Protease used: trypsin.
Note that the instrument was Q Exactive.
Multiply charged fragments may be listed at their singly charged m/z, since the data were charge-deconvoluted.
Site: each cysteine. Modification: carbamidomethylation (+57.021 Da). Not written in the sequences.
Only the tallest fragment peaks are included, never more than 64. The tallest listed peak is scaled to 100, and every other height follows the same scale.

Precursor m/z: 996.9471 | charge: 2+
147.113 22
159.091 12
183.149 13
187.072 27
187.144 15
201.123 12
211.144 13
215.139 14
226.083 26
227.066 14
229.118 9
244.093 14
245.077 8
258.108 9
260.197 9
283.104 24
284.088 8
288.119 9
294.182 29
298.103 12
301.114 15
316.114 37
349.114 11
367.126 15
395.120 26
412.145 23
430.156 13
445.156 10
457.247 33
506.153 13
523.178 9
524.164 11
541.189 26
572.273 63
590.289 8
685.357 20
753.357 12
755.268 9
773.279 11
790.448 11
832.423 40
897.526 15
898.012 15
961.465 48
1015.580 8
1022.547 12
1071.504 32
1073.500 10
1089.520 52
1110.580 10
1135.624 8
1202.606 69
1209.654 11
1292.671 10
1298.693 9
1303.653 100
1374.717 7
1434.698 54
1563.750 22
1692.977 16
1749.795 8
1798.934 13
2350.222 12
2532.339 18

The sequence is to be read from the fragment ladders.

The precursor ion at m/z 996.9471 carries charge 2+, so its neutral mass is 1991.880 Da.

y series, C-terminal residue first, counted from water plus a proton (19.018):
y1 147.113: +128.095 = K
y2 294.182: +147.069 = F
y3 457.247: +163.065 = Y
y4 572.273: +115.026 = D
y5 685.357: +113.084 = L/I
y6 832.423: +147.066 = F
y7 961.465: +129.042 = E
y8 1089.520: +128.055 = Q
y9 1202.606: +113.086 = L/I
y10 1303.653: +101.047 = T
y11 1434.698: +131.045 = M
y12 1563.750: +129.052 = E
y14 1749.795: +186.045 = a gap that could be A + D, or E + G
The last y ion falls 243.09 short of MH+, which corresponds to a gap that could be D + Q, or E + N, or G + W

b ladder, starting at 1.007 for a proton, read from the N-terminus:
b2 244.093: +243.086 = a gap that could be D + Q, or E + N, or G + W
b3 301.114: +57.021 = G
b4 430.156: +129.042 = E

Putting the steps together: (243.086 Da)GEEMTLQEFLDYFK. This is not a full sequence. Each L may be isoleucine.

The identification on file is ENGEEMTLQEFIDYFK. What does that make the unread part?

- EN: calculated 243.086, observed 243.086
Total: 1991.882 Da calculated, 1991.880 Da from the precursor.

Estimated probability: 0.99
Fragment ions:
1303.65,y10
1202.61,y9
572.27,y4
1434.70,y11
1089.52,y8
961.47,y7
832.42,y6
316.11,internal GEE
457.25,y3
1071.50,y8-H2O
294.18,y2
187.07,internal GE
226.08,b2-H2O
541.19,b5-H2O
283.10,b3-H2O
412.15,b4-H2O
147.11,y1
1563.75,y12
685.36,y5
187.14,internal TL-CO
301.11,b3
227.07,b2-NH3
215.14,internal TL
244.09,b2
430.16,b4
298.10,internal GEE-H2O
201.12,internal ID-CO
773.28,b7-H2O
258.11,internal QE
229.12,internal ID
284.09,b3-NH3
1749.80,y14